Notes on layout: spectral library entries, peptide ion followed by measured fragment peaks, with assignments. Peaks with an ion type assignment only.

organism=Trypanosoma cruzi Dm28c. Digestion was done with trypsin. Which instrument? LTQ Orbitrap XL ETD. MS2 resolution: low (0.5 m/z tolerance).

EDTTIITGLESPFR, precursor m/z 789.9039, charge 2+
BEGIN PEAKS
mz 419.17 intensity 22 (y3),
mz 429.17 intensity 12 (b4-H2O),
mz 506.20 intensity 42 (y4),
mz 542.18 intensity 21 (b5-H2O),
mz 560.18 intensity 16 (b5),
mz 635.29 intensity 26 (y5),
mz 673.32 intensity 14 (b6),
mz 746.36 intensity 10 (a7),
mz 748.44 intensity 17 (y6),
mz 756.38 intensity 17 (b7-H2O),
mz 757.35 intensity 10 (b7-H2O iso1),
mz 805.38 intensity 75 (y7),
mz 806.42 intensity 20 (y7 iso1),
mz 906.45 intensity 86 (y8),
mz 907.44 intensity 19 (y8 iso1),
mz 926.42 intensity 10 (b9-H2O),
mz 944.43 intensity 8 (b9),
mz 1001.50 intensity 10 (y9-H2O),
mz 1019.48 intensity 100 (y9),
mz 1020.56 intensity 32 (y9 iso1),
mz 1055.47 intensity 9 (b10-H2O),
mz 1073.57 intensity 23 (b10),
mz 1074.48 intensity 11 (b10 iso1),
mz 1160.57 intensity 12 (b11)
END PEAKS
Estimated probability: 99%

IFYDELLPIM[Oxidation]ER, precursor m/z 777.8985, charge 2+
BEGIN PEAKS
mz 451.18 intensity 2 (y3),
mz 650.31 intensity 2 (b5-H2O),
mz 661.37 intensity 100 (y5),
mz 662.31 intensity 27 (y5 iso1),
mz 668.23 intensity 4 (b5),
mz 781.35 intensity 8 (b6),
mz 782.35 intensity 3 (b6 iso1),
mz 876.52 intensity 4 (b7-H2O),
mz 877.49 intensity 2 (b7-H2O iso1),
mz 887.44 intensity 8 (y7),
mz 888.49 intensity 4 (y7 iso1),
mz 894.44 intensity 29 (b7),
mz 895.43 intensity 13 (b7 iso1),
mz 1016.59 intensity 2 (y8),
mz 1131.63 intensity 3 (y9),
mz 1294.55 intensity 2 (y10)
END PEAKS
Estimated probability: 99%

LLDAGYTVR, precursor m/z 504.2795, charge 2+
BEGIN PEAKS
mz 199.12 intensity 20 (a2),
mz 227.17 intensity 19 (b2),
mz 274.24 intensity 2 (y2),
mz 342.20 intensity 17 (b3),
mz 375.21 intensity 11 (y3),
mz 376.24 intensity 4 (y3 iso1),
mz 385.29 intensity 7 (a4),
mz 413.30 intensity 10 (b4),
mz 414.36 intensity 3 (b4 iso1),
mz 538.36 intensity 10 (y4),
mz 539.42 intensity 3 (y4 iso1),
mz 595.38 intensity 37 (y5),
mz 596.35 intensity 11 (y5 iso1),
mz 633.25 intensity 6 (b6),
mz 666.37 intensity 19 (y6),
mz 667.34 intensity 8 (y6 iso1),
mz 781.38 intensity 100 (y7),
mz 782.35 intensity 33 (y7 iso1),
mz 894.48 intensity 4 (y8)
END PEAKS
Estimated probability: 99%

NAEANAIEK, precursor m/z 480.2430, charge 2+
BEGIN PEAKS
mz 158.03 intensity 12 (a2),
mz 169.09 intensity 10 (b2-NH3),
mz 186.07 intensity 25 (b2),
mz 258.16 intensity 4 (y2-H2O),
mz 276.21 intensity 7 (y2),
mz 298.24 intensity 8 (b3-NH3),
mz 315.15 intensity 22 (b3),
mz 389.33 intensity 6 (y3),
mz 423.40 intensity 23 (y8^2+),
mz 574.41 intensity 26 (y5),
mz 575.50 intensity 6 (y5 iso1),
mz 645.47 intensity 93 (y6),
mz 646.43 intensity 22 (y6 iso1),
mz 756.45 intensity 11 (y7-H2O),
mz 774.47 intensity 100 (y7),
mz 775.44 intensity 20 (y7 iso1)
END PEAKS
Estimated probability: 99%